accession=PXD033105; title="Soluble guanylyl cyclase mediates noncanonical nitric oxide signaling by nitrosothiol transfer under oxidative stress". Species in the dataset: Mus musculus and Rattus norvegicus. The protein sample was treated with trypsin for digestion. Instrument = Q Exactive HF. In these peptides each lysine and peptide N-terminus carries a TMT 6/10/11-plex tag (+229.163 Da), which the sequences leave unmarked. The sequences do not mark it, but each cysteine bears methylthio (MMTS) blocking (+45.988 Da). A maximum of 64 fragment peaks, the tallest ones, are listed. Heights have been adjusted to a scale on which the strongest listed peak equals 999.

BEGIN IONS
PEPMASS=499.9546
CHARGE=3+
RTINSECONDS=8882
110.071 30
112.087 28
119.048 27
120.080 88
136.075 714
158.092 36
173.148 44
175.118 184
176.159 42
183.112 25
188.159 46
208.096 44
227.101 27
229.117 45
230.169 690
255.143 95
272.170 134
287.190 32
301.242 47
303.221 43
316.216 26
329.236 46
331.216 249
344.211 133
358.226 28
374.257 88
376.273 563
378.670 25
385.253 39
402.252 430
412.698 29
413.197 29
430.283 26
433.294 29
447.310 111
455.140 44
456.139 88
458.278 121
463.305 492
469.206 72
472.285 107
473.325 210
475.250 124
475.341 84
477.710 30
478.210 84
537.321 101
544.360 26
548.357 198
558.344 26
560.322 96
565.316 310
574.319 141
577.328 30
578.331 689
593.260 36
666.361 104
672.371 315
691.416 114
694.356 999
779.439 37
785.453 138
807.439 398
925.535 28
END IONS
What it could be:
* TAYELLDSK (confidence 99%)
Modifications: only the fixed ones; Mass error: -4.8 ppm; Share of listed intensity explained: 64%; Backbone bonds with an ion: 8 of 8; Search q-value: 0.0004; Precursor neutral mass: 1496.842 Da; Residues whose order the peaks leave open: none
Assigned peaks: 136.08 is Y immonium, 229.12 is int(LD), 230.17 is cleaved tag, 303.22 is a1, 331.22 is b1, 374.26 is a2, 376.27 is y1, 402.25 is b2, 463.31 is y2, 537.32 is a3, 560.32 is y3-H2O, 565.32 is b3, 578.33 is y3, 666.36 is a4, 691.42 is y4, 694.36 is b4, 807.44 is b5